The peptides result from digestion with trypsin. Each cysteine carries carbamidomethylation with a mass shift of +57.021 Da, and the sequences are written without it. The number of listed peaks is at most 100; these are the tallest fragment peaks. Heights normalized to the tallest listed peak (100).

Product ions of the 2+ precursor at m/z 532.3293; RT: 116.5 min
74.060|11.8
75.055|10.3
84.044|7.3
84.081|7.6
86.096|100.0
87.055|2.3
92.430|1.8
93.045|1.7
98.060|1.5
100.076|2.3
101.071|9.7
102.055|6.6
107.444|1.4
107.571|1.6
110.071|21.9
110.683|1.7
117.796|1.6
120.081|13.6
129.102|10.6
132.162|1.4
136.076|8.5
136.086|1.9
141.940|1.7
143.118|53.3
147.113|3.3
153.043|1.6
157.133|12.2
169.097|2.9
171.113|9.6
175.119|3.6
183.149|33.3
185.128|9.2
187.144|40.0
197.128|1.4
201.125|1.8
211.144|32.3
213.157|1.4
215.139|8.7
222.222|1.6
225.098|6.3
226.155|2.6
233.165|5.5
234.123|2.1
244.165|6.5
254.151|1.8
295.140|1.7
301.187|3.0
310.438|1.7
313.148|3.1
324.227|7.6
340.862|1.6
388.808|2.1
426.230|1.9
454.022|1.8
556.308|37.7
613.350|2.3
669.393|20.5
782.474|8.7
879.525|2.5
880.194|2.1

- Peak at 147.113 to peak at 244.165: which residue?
  With a residue mass of 97.053, proline (P) matches the gap of 97.052.

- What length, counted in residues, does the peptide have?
  10 residues long.

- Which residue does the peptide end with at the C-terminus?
  K = lysine.

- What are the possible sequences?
  IAPLLPTNPK
Estimated probability: 99%

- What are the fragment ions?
  y1+	147.113
y2+	244.165
y5+	556.308
y6+	669.393
y7+	782.474
y8+	879.525
b2+	185.128
y1-H2O+	129.102
y2-H2O+	226.155
a2+	157.133
int(PTN-H2O)	295.140
int(PTN)	313.148
int(PLL)	324.227
immonium T	74.060
immonium K-NH3	84.081
immonium L/I	86.096
immonium N	87.055

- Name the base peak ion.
  The peak at m/z 86.096 is the ion immonium L/I, which here means the immonium ion of leucine or isoleucine.

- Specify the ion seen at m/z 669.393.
  The peak at m/z 669.393 is the ion y6+, which here means the last 6 residues (LPTNPK), charge 1+.

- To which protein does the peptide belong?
  Uncharacterized protein (C2842_00795, A0AAC8SAH8, Helicobacter pylori), residues 118 to 127 (shared; other genes: 6).